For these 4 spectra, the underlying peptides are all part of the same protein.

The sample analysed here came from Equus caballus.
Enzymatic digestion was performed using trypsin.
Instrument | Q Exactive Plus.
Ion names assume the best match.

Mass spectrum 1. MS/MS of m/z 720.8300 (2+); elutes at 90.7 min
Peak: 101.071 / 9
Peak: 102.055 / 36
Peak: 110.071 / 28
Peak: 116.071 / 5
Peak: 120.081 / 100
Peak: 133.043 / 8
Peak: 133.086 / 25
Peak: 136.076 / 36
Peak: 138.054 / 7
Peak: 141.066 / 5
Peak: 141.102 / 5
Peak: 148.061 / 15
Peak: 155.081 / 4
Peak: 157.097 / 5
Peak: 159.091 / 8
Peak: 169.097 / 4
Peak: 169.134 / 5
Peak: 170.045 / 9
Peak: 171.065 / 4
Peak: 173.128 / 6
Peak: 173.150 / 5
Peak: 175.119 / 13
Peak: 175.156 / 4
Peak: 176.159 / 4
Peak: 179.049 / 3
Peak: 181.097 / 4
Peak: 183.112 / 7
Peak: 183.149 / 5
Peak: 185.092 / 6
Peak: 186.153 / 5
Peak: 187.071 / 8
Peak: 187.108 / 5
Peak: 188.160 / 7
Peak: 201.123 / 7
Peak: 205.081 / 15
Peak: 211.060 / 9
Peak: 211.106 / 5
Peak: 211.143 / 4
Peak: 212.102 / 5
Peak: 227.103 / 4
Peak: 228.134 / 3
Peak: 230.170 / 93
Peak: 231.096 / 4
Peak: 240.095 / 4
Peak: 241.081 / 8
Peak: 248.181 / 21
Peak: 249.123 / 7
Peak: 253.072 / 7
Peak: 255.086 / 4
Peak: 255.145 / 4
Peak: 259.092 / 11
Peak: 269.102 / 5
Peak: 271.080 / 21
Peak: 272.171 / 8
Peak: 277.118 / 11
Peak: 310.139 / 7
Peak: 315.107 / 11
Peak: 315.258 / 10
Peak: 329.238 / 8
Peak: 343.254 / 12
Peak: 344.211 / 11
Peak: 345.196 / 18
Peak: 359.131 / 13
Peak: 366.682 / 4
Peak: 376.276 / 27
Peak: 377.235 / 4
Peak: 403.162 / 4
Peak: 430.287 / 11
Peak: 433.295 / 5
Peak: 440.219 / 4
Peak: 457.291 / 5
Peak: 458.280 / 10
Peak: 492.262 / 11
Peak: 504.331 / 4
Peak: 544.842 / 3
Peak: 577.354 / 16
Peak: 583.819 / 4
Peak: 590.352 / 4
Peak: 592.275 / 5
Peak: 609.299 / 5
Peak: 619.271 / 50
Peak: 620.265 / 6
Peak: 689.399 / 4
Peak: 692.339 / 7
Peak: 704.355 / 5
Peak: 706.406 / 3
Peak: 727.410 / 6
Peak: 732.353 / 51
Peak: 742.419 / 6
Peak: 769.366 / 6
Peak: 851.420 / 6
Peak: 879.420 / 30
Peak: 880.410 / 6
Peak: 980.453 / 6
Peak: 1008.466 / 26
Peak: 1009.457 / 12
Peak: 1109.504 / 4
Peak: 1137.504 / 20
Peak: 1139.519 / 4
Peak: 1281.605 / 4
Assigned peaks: y(1) +E 148.061; y(2) +G 205.081; b(1) +[TMT6plex]-N 344.211; b(3) +C[Carbamidomethyl]D 619.271; b(4) +L 732.353; b(5) +F 879.420; b(6) +E 1008.466; b(7) +E 1137.504; y(2)-H2O 187.071; a(4) 704.355; a(5) 851.420; a(7) 1109.504; E immonium 102.055; F immonium 120.081; C(cam) immonium 133.043; whole tag 230.170
Proposed peptides:
1. [TMT6plex]-NC[Carbamidomethyl]DLFEEVGE 0.99

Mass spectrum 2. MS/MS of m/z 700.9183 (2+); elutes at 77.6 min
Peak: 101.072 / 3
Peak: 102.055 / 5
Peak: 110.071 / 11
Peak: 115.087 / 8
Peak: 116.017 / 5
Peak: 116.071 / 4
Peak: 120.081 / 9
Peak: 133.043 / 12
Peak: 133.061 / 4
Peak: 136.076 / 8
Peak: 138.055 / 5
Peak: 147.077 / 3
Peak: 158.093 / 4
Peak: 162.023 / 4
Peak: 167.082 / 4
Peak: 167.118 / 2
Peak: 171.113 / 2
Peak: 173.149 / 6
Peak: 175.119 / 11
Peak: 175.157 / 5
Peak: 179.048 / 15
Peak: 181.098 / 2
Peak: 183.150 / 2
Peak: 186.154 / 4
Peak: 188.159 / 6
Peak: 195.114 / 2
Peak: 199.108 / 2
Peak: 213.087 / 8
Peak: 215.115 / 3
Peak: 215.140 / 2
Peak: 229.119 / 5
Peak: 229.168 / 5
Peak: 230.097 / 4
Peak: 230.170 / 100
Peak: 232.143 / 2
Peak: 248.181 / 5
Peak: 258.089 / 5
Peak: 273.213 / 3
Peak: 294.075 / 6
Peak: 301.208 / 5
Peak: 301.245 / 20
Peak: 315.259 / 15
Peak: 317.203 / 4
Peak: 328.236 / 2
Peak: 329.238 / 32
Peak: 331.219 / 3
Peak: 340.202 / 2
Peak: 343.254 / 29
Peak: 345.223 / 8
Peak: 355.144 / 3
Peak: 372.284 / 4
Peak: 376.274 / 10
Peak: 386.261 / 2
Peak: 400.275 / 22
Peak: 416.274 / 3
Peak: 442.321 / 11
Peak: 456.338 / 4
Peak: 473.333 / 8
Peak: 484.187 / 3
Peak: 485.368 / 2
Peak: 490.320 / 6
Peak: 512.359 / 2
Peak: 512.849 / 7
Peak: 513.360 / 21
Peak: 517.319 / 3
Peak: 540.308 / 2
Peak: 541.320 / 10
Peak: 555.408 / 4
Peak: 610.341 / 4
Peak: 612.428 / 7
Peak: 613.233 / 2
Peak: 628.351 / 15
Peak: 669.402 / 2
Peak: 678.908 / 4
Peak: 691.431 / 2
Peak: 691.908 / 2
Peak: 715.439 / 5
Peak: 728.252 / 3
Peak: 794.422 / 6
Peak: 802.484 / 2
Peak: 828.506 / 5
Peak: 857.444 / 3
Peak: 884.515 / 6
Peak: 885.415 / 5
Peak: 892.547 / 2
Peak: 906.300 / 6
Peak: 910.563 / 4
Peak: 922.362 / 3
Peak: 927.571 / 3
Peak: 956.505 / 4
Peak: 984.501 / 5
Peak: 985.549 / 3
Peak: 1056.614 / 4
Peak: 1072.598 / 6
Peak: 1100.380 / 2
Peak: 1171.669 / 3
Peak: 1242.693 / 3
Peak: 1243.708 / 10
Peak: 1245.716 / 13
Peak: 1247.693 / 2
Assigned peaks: y(1) +R 175.119; y(2) +G 232.143; y(3) +I 345.223; y(8) 884.515; y(10) +ST 1072.598; b(1) +[TMT6plex]-V 329.238; b(2) +S 416.274; b(3) +T 517.319; b(6) +PTL 828.506; b(7) +V 927.571; b(8) +E 1056.614; y(1)-NH3 158.093; y(2)-NH3 215.115; y(6)-NH3 669.402; a(1) 301.245; parent-H2O²⁺ 691.908; E immonium 102.055; whole tag 230.170
Proposed peptides:
1. [TMT6plex]-VSTPTLVEIGR 0.99

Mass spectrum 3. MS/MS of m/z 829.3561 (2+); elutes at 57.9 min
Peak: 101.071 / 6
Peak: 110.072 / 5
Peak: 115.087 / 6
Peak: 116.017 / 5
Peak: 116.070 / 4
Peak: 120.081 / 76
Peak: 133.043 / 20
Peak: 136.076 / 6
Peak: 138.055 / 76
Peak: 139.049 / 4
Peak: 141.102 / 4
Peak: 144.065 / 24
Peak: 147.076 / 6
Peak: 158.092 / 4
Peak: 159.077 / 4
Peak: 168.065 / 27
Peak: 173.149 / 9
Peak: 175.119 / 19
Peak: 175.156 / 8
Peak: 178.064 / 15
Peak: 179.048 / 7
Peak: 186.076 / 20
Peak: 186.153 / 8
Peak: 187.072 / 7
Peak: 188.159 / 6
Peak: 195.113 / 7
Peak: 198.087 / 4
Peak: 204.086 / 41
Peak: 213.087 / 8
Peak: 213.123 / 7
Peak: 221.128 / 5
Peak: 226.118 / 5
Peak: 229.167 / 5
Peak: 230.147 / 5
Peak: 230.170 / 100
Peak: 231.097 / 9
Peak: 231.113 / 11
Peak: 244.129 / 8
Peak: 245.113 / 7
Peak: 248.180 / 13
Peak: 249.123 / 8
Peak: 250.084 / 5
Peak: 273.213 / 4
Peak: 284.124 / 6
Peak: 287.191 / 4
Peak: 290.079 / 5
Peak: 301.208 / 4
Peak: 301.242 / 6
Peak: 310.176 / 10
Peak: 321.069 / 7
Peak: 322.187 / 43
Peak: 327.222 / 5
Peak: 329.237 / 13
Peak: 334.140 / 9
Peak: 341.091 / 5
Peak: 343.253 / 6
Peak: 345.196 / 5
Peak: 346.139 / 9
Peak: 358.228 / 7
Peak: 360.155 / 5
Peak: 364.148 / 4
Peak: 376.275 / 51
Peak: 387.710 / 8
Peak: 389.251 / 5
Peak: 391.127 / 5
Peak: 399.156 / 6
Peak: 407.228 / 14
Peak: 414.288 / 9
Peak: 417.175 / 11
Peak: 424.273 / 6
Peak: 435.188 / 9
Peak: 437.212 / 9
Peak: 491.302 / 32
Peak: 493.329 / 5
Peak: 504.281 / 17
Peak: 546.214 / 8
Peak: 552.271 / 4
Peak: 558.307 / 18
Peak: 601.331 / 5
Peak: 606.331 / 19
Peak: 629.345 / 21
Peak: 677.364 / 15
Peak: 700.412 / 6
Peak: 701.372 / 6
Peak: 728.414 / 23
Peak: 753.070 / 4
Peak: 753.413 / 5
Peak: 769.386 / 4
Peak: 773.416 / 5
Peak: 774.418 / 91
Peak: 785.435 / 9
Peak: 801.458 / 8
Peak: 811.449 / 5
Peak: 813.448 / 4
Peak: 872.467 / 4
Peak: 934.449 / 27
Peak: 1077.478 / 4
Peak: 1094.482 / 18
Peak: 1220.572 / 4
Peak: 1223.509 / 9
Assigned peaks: y(1) +K[TMT6plex] 376.275; y(2) +D 491.302; y(3) +D 606.331; y(4) +A 677.364; y(5) +P 774.418; y(6) +C[Carbamidomethyl] 934.449; y(7) +C[Carbamidomethyl] 1094.482; y(8) +E 1223.509; b(2) +AD 187.072; b(3) +F 334.140; b(4) +T 435.188; b(4)-H2O 417.175; b(5)-H2O 546.214; a(2) 159.077; int PAD 284.124; int DFT-H2O 346.139; int DFT 364.148; int TEC[Carbamidomethyl] 391.127; F immonium 120.081; C(cam) immonium 133.043; whole tag 230.170
Proposed peptides:
1. ADFTEC[Carbamidomethyl]C[Carbamidomethyl]PADDK[TMT6plex] 0.99

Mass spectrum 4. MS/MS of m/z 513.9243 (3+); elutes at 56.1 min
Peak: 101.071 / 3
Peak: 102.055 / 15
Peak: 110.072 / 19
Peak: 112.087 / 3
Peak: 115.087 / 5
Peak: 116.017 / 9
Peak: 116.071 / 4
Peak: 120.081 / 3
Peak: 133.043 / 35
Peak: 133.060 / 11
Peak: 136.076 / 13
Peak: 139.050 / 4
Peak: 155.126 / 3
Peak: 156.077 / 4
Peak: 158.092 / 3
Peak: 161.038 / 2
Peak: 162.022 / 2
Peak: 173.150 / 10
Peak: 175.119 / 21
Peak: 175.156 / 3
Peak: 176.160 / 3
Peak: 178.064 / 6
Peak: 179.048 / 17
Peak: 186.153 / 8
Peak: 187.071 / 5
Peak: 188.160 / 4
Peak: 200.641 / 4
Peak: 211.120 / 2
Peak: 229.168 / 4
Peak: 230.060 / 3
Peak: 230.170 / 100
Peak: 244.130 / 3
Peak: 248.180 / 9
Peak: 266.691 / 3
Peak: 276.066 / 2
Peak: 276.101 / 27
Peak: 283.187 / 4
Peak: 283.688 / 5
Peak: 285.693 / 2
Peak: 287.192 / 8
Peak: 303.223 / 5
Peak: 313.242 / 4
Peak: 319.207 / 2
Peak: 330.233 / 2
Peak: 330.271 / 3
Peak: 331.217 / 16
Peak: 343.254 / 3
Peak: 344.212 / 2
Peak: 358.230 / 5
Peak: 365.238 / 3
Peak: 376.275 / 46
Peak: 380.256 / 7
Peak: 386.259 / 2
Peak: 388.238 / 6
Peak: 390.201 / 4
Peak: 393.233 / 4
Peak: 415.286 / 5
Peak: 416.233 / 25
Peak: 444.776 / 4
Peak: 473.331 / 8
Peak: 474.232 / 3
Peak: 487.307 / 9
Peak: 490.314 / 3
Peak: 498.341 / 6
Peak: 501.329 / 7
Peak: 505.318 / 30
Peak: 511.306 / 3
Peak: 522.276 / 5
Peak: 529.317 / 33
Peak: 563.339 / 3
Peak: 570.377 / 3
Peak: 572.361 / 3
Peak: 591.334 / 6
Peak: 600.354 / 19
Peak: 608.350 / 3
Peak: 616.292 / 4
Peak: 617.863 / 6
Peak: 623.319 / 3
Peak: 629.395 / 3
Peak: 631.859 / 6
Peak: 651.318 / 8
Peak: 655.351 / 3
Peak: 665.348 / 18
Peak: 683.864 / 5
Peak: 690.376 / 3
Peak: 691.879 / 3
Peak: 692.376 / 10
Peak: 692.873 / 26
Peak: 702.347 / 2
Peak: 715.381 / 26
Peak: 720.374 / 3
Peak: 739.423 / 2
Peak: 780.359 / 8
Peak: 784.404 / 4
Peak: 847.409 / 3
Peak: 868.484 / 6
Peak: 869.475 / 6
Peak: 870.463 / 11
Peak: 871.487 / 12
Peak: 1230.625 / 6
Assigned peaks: y(1) +K[TMT6plex] 376.275; y(2) +E 505.318; y(3) +C[Carbamidomethyl] 665.348; b(1) +[TMT6plex]-G 287.192; b(2) +E 416.233; b(3) +L 529.317; b(4) +A 600.354; b(5) +D 715.381; y(2)-H2O 487.307; b(3)-H2O 511.306; a(2) 388.238; a(4) 572.361; E immonium 102.055; C(cam) immonium 133.043; whole tag 230.170
Proposed peptides:
1. [TMT6plex]-GELADC[Carbamidomethyl]C[Carbamidomethyl]EK[TMT6plex] 0.99

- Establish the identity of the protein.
  Albumin (ALB, P35747).

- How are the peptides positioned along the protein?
  GELADCCEK (109-117), ADFTECCPADDK (186-197), NCDLFEEVGE (414-423), VSTPTLVEIGR (441-451).

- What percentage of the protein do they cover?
  Coverage by residue: 42 of 607 (7%).